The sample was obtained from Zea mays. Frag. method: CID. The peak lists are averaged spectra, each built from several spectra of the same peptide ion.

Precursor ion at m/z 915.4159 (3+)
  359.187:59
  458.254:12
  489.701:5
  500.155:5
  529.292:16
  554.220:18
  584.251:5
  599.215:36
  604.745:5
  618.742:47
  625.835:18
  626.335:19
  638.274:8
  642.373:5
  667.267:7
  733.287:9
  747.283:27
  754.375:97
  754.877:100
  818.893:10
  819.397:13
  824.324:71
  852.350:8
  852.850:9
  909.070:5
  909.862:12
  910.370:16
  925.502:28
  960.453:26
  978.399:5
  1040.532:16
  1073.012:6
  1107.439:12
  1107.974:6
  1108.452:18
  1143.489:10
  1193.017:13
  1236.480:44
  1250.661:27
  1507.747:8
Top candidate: SC(+57.02)DHVPQ(+0.98)PGEEPC(+57.02)PLDPWIAVPDK, 99%
Mods: carbamidomethylation on C2, deamidation on Q7 and carbamidomethylation on C13; Backbone bonds with an ion: 12 of 23
Marked peaks:
y3 359.187
y4 458.254
b4 500.155
y5 529.292
b5 599.215
y11^2 625.835
y11^2 M+1 626.335
y6 642.373
y13^2 754.375
y13^2 M+1 754.877
y14^2 818.893
y14^2 M+1 819.397
b15^2 852.850
y8 925.502
y17^2 960.453
y9 1040.532
y11 1250.661
y13 1507.747